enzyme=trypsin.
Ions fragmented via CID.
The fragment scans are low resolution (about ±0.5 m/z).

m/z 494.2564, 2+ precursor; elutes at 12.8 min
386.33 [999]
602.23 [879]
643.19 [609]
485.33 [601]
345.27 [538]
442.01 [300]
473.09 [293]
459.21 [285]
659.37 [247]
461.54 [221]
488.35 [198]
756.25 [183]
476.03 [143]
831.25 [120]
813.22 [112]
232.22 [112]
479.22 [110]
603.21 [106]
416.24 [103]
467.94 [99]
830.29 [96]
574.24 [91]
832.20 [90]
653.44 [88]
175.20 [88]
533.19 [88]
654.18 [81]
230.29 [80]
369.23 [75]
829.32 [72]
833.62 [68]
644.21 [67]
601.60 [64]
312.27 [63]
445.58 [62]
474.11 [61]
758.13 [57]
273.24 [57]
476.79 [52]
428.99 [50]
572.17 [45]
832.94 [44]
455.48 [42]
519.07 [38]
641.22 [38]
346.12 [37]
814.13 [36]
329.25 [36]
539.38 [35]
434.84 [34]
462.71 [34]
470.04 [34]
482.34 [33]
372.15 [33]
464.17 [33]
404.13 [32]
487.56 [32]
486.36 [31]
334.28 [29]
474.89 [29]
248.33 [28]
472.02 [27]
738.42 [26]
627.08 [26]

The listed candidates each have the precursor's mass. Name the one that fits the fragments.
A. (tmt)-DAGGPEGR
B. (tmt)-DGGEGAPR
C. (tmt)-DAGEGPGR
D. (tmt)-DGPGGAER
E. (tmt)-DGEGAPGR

(C)

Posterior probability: 0.99
Interpreted peaks: 386.33 = y4; 602.23 = b4; 643.19 = y7; 485.33 = precursor-18(2+); 345.27 = b1; 473.09 = b3; 659.37 = b5; 756.25 = b6; 813.22 = b7; 232.22 = y2; 603.21 = b4+i; 416.24 = b2; 175.20 = y1; 369.23 = y4-17; 644.21 = y7+i; 312.27 = y3-17; 474.11 = b3+i; 572.17 = y6; 641.22 = b5-18; 814.13 = b7+i; 329.25 = y3; 738.42 = b6-18